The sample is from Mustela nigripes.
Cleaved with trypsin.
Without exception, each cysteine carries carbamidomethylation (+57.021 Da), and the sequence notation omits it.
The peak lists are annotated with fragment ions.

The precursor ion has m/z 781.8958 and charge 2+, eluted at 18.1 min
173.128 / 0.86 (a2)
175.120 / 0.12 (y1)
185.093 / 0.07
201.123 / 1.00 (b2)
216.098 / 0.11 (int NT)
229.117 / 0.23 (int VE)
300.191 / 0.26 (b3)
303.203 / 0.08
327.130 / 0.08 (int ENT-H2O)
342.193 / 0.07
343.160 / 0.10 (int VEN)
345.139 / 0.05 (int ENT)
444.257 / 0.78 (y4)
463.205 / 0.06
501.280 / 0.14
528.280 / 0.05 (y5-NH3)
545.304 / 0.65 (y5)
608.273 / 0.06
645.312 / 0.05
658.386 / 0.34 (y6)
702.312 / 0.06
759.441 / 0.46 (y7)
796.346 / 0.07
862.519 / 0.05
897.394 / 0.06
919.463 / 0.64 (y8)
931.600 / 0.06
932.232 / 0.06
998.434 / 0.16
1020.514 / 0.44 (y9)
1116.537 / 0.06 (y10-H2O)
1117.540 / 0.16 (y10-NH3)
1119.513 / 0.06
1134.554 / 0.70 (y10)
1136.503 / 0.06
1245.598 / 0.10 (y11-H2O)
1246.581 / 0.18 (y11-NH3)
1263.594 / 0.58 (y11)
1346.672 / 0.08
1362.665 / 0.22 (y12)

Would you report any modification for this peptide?
Negative.

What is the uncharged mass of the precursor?
1561.777 Da [(m/z − 1.00728) × 2].

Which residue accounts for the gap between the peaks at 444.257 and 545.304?
Gap: 101.047 | Match: threonine (T) | Residue mass: 101.048

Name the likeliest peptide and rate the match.
SIVENTCTITPTAR
Estimated confidence: 0.99